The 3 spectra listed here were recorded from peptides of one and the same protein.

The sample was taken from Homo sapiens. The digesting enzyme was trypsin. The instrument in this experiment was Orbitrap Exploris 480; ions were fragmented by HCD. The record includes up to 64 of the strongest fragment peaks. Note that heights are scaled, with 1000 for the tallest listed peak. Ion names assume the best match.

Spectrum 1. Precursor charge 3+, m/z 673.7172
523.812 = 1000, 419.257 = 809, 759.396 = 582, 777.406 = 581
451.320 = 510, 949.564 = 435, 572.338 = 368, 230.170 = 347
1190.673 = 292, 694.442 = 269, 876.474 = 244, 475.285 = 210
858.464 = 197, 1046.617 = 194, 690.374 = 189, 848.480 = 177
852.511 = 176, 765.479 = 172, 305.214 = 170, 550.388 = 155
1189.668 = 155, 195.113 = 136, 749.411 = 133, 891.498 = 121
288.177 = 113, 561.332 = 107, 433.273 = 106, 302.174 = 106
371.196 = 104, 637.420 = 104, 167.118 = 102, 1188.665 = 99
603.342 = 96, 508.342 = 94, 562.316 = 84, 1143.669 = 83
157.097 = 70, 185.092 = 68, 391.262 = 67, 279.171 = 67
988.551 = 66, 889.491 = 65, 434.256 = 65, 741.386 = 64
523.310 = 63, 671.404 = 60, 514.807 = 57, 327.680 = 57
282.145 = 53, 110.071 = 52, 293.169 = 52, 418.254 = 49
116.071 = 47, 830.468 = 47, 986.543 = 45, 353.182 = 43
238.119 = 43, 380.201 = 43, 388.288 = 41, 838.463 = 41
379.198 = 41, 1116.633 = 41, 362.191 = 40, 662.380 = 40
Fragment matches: internal-PS-CO = 157.097, internal-PP-CO = 167.118, internal-PS = 185.092, internal-PP = 195.113, internal-PPS = 282.145, intact tag = 305.214, internal-PPSA = 353.182, internal-PPPS = 379.198, a1 = 391.262, b1 = 419.257, y1 = 451.320, y7++ = 475.285, y8-H2O++ = 514.807, y8++ = 523.812, y2 = 550.388, y9++ = 572.338, b3 = 603.342, y3 = 637.420, a4 = 662.380, b4 = 690.374, y4 = 694.442, a5 = 749.411, b5-H2O = 759.396, y5 = 765.479, b5 = 777.406, a6 = 848.480, y6 = 852.511, b6-H2O = 858.464, b6 = 876.474, y7 = 949.564, y8 = 1046.617, y9 = 1143.669
Possible identities:
1. (+304.21)-NPSSSVPPPSAGSVK(+304.21), probability 99%

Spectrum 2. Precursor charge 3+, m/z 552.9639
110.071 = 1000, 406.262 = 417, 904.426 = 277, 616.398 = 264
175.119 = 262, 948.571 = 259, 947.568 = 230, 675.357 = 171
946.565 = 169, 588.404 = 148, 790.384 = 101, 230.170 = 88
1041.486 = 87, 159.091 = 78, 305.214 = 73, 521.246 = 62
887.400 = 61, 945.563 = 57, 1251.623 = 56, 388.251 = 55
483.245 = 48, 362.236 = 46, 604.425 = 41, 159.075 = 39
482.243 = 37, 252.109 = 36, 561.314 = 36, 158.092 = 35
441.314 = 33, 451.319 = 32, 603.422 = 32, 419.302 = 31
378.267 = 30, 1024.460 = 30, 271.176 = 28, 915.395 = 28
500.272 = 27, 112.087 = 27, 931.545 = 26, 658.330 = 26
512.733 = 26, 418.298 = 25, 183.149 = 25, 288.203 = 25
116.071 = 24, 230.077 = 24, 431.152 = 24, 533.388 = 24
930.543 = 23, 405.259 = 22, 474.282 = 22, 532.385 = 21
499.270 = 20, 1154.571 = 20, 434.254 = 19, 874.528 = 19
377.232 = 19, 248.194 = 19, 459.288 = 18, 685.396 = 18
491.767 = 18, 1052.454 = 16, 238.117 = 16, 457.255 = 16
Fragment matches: imm H = 110.071, imm R-NH3 = 112.087, y1-NH3 = 158.092, imm W = 159.091, y1 = 175.119, internal-ND = 230.077, internal-HN = 252.109, y2-NH3 = 271.176, y2 = 288.203, intact tag = 305.214, b4++ = 377.232, a1 = 378.267, b1 = 406.262, internal-NDNS = 431.152, b5++ = 434.254, y3-NH3 = 457.255, y3 = 474.282, b6++ = 491.767, y8-NH3++ = 512.733, y8++ = 521.246, y4 = 561.314, a3 = 588.404, b3 = 616.398, y5-NH3 = 658.330, y5 = 675.357, y6 = 790.384, y7-NH3 = 887.400, y7 = 904.426, y8-NH3 = 1024.460, y8 = 1041.486, y9 = 1154.571, y10 = 1251.623
Possible identities:
1. (+304.21)-TPLHNDNSWIR, probability 99%

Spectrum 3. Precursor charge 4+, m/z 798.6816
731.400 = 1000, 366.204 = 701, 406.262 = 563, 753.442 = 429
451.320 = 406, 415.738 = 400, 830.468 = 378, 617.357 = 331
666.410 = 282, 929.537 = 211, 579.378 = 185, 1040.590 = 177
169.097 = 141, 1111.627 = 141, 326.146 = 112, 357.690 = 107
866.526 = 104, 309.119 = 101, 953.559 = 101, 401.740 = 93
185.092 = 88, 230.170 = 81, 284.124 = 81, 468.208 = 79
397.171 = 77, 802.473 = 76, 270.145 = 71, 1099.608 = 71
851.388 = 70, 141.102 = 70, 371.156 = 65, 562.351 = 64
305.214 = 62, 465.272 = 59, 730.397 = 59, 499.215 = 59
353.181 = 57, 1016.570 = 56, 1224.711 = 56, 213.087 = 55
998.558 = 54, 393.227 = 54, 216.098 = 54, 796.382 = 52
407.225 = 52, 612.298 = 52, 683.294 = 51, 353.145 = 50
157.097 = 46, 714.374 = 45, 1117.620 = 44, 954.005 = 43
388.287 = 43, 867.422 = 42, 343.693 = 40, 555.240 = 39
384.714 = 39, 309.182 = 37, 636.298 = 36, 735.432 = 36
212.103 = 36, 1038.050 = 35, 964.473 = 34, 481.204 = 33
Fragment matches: internal-PA-CO = 141.102, internal-PS-CO = 157.097, internal-PA = 169.097, internal-PS = 185.092, internal-PN = 212.103, internal-PD = 213.087, internal-SQ = 216.098, internal-TPA = 270.145, internal-PDA = 284.124, intact tag = 305.214, internal-PNN = 326.146, internal-PAPS = 353.181, internal-SPDA = 371.156, internal-PSPD = 397.171, b1 = 406.262, y1 = 451.320, internal-PSPDA = 468.208, internal-PDASQ = 499.215, internal-PSPDAS = 555.240, y2-NH3 = 562.351, y2 = 579.378, internal-PDASQL = 612.298, b3 = 617.357, y3 = 666.410, b4-NH3 = 714.374, b4 = 731.400, y4-H2O = 735.432, y4 = 753.442, a5 = 802.473, b5 = 830.468, y5 = 866.526, b6 = 929.537, y6 = 953.559, y16++ = 954.005, b7-H2O = 998.558, b7 = 1016.570, y18++ = 1038.050, y7 = 1040.590, b8-H2O = 1099.608, y8 = 1111.627, b8 = 1117.620, y9 = 1224.711
Possible identities:
1. (+304.21)-TPNNVVSTPAPSPDASQLASSLSSQK(+304.21), probability 99%

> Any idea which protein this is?
LIM domain only protein 7 (LMO7, Q8WWI1).